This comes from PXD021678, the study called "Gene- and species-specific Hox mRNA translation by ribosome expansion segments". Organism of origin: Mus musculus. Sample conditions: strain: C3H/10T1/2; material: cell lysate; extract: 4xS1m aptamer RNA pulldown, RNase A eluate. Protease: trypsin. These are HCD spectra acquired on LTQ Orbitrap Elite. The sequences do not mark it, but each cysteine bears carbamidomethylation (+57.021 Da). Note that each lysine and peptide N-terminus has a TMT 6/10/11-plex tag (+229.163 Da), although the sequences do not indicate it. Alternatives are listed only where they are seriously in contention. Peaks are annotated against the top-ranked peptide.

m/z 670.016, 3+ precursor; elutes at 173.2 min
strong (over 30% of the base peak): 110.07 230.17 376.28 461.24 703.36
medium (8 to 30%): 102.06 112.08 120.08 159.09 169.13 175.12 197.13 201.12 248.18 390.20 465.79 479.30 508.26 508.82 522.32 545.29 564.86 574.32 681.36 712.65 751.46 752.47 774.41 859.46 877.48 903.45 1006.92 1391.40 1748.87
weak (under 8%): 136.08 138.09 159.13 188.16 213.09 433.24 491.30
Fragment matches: 102.06 (immonium E), 136.08 (immonium Y), 175.12 (y1), 230.17 (cleaved tag), 390.20 (b1), 433.24 (a2), 461.24 (b2), 574.32 (b3), 681.36 (y5), 703.36 (b4), 774.41 (b5), 877.48 (y7), 903.45 (b6)
Sequences that fit: {"CAIEAELDPVEYTLR": 0.99}
Mods: only the fixed ones
Monoisotopic mass: 2007.0186 Da
Bond coverage: 9 of 14
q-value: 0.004
Precursor neutral mass: 2007.026 Da
Stretches of unproven order: L7-D8, P9-V10, E11-L14